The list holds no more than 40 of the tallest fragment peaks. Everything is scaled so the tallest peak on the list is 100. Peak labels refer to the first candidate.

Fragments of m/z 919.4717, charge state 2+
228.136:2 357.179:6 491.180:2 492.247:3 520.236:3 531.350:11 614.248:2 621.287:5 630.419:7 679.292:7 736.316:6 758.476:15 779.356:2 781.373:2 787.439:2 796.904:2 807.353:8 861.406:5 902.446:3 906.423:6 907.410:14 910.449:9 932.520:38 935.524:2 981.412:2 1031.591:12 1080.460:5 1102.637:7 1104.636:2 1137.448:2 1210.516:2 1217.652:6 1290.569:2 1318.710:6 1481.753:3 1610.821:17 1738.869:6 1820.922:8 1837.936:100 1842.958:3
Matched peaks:
531.350 → y5+
630.419 → y6+ +V
758.476 → y8+ +GA
932.520 → y9+ +C(+71.04)
1031.591 → y10+ +V
1102.637 → y11+ +A
1217.652 → y12+ +D
1318.710 → y13+ +T
1481.753 → y14+ +Y
1610.821 → y15+ +E
1738.869 → y16+ +Q
228.136 → b2+ +VQ
357.179 → b3+ +E
520.236 → b4+ +Y
621.287 → b5+ +T
736.316 → b6+ +D
807.353 → b7+ +A
906.423 → b8+ +V
1080.460 → b9+ +C(+71.04)
796.904 → y15-H2O++
1290.569 → b12-NH3+
492.247 → a4+
779.356 → a7+
910.449 → p-H2O++
1837.936 → p+
What it could be:
#1 VQEYTDAVC(+71.04)GAVGTLLK: 90%
Modifications: propionamide on C9
Elemental formula: C80H132N20O27S
Calculated mass: 1836.9292 Da
Precursor error: -0.2 ppm
Cleavages seen: 11 of 16
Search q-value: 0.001
Protein match: Uncharacterized protein (AM587_10004340, A0A0W8CW84)
Residues: 2749-2765
Precursor neutral mass: 1836.929 Da
Residues the ladder does not order: G10-A11, G13-K17

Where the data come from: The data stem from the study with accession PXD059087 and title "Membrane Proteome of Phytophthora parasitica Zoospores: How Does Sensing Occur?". This one is from Phytophthora nicotianae. Recorded for this sample: material: zoospore cell body membrane fraction; time: zoospore stage; medium: V8 liquid medium, then 2% water agar for 7 days, zoospores released in water; extract: membrane-enriched (Mem-PER), SDS-PAGE gel band in-gel tryptic digest. Protease: trypsin. Data acquired on timsTOF Pro.